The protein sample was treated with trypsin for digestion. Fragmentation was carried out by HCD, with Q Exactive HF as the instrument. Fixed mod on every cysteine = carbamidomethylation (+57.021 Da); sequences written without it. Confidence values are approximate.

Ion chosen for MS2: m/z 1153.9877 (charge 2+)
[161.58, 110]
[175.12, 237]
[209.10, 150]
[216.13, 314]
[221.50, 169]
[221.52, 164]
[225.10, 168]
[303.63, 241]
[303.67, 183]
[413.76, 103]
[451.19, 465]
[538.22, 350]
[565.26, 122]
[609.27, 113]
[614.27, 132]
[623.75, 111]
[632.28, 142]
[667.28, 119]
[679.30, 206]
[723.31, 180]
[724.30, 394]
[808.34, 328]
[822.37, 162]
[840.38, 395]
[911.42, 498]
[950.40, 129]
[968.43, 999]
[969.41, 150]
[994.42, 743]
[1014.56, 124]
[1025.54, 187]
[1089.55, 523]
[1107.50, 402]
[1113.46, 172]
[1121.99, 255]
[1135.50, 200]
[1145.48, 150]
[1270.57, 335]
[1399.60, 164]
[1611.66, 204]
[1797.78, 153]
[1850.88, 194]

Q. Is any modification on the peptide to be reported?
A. Yes, modified as follows: oxidation on M7.

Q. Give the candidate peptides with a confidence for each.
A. {"SKTEADM[+15.9949]EEYIWENSSSER": "99%"}

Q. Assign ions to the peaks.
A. 175.12: y1, 216.13: b2, 565.26: y5, 614.27: b6-H2O, 632.28: b6, 679.30: y6, 808.34: y7, 994.42: y8, 1107.50: y9, 1121.99: parent-CH4SO²⁺, 1145.48: parent-NH3²⁺, 1270.57: y10, 1399.60: y11, 1611.66: b13-NH3

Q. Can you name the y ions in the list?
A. y1, y5, y6, y7, y8, y9, y10 and y11.

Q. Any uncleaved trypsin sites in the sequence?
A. 1 (after K2).